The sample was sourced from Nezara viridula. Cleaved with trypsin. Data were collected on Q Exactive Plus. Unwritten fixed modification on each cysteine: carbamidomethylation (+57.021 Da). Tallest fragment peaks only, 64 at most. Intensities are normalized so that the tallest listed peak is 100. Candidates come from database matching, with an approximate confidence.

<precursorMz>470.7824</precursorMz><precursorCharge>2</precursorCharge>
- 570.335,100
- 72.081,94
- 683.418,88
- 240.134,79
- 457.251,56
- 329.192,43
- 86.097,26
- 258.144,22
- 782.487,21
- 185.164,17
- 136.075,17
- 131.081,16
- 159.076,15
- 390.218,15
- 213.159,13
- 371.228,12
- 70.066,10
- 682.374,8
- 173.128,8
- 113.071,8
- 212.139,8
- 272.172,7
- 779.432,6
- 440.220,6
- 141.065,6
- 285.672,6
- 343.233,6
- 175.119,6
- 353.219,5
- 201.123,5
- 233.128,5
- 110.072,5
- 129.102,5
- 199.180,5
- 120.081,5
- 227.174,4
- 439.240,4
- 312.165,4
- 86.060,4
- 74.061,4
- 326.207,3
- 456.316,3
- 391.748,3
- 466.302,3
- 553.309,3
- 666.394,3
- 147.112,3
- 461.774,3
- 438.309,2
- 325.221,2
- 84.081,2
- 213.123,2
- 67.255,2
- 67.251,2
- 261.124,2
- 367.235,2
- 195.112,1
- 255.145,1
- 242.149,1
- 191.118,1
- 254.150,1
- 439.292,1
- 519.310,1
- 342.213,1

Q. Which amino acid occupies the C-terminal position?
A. R = arginine.

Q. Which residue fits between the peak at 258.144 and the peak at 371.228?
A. A residue mass of 113.084, that of leucine or isoleucine (L/I), matches the observed gap of 113.084.

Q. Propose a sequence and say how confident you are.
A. GTVLLQGPR, secure, 99%

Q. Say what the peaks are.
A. 570.34 [y5] | 72.08 [imm V] | 683.42 [y6] | 240.13 [b3-H2O] | 457.25 [y4] | 329.19 [y3] | 86.10 [imm L/I] | 258.14 [b3] | 782.49 [y7] | 185.16 [VL-CO internal] | 131.08 [a2] | 159.08 [b2] | 213.16 [VL internal] | 371.23 [b4] | 70.07 [imm P] | 173.13 [TV-CO internal] | 272.17 [y2] | 440.22 [y4-NH3] | 141.07 [b2-H2O] | 285.67 [y5++] | 343.23 [a4] | 175.12 [y1] | 353.22 [b4-H2O] | 201.12 [TV internal] | 199.18 [LL-CO internal] | 227.17 [LL internal] | 439.24 [y4-H2O] | 312.17 [y3-NH3] | 74.06 [imm T] | 391.75 [y7++] | 466.30 [b5-H2O] | 553.31 [y5-NH3] | 666.39 [y6-NH3] | 461.77 [p-H2O++] | 255.15 [y2-NH3] | 242.15 [LQ internal] | 342.21 [y6++]

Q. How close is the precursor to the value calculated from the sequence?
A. Theoretical m/z = 470.7824, thus error = +0.1 ppm.